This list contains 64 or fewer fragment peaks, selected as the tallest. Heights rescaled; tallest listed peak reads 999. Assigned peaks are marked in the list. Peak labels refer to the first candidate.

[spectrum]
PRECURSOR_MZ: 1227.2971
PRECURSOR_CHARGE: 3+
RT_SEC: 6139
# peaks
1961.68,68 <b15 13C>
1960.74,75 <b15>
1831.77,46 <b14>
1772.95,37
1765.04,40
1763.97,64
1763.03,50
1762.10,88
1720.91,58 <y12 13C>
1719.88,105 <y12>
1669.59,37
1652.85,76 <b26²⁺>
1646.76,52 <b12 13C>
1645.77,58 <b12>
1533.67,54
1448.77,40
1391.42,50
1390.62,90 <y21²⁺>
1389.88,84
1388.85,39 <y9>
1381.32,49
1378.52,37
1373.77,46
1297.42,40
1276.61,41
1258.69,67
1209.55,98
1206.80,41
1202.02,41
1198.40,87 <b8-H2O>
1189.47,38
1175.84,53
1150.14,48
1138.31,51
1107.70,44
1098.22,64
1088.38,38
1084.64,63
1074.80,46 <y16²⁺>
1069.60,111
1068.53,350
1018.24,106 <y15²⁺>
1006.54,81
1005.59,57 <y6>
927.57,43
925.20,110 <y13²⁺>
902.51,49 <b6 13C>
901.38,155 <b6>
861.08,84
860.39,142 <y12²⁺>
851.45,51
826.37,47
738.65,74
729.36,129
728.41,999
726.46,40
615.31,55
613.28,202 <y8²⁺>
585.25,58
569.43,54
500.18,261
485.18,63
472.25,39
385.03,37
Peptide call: [TMT6plex]-IGWSLDSC[Nethylmaleimide]STQLGEEPFSYGYGGTGK[TMT6plex]K[TMT6plex] (confidence 99%)
Molecular formula: C157[13C]12H254N35[15N]3O51S
Precursor error: +5.7 ppm
Matched intensity: 29%
Bonds covered: 9 of 26
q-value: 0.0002
Protein match: Heterogeneous nuclear ribonucleoprotein U-like protein 1 (Hnrnpul1, Q8VDM6)

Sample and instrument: The sample analysed here came from Mus musculus. The peptides result from digestion with trypsin. Acquired on LTQ Orbitrap Velos with CID. Fragment tolerance: 0.5 m/z.